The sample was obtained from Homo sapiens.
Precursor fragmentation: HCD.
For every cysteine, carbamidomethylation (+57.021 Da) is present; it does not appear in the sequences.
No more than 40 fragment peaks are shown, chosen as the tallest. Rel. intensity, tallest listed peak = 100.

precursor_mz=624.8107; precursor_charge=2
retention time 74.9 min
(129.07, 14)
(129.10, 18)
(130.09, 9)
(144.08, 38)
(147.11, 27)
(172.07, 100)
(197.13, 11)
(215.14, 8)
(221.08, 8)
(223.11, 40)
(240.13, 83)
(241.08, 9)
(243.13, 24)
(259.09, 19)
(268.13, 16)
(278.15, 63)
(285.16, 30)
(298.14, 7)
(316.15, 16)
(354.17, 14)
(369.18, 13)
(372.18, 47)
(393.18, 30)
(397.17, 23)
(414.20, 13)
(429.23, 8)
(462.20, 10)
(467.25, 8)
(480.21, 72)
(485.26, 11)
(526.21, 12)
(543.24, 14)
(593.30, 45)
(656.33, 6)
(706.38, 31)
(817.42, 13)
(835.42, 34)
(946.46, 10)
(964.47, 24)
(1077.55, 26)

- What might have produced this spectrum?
  (carb)-QLEELLSDMK
Confidence: almost certain, 99%

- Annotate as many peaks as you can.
  172.07 b1
480.21 y4
278.15 y2
372.18 internal LEE
593.30 y5
144.08 a1
835.42 y7
706.38 y6
393.18 y3
285.16 b2
147.11 y1
1077.55 y9
243.13 internal LE
964.47 y8
397.17 b3-NH3
259.09 internal EE
129.10 y1-H2O
268.13 b2-NH3
316.15 internal LSD
354.17 internal LEE-H2O
543.24 b4
414.20 b3
817.42 y7-H2O
526.21 b4-NH3
485.26 internal LEEL
462.20 y4-H2O
946.46 y8-H2O
241.08 internal EE-H2O
130.09 y1-NH3
429.23 internal LLSD
215.14 internal LE-CO
298.14 internal LSD-H2O
656.33 b5

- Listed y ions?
  y1, y2, y3, y4, y5, y6, y7, y8 and y9.

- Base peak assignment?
  m/z 172.07 is identified as b1, representing the first residue (Q), charge 1+.

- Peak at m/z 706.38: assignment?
  The peak at m/z 706.38 is the ion y6, which here means the last 6 residues (LLSDMK), charge 1+.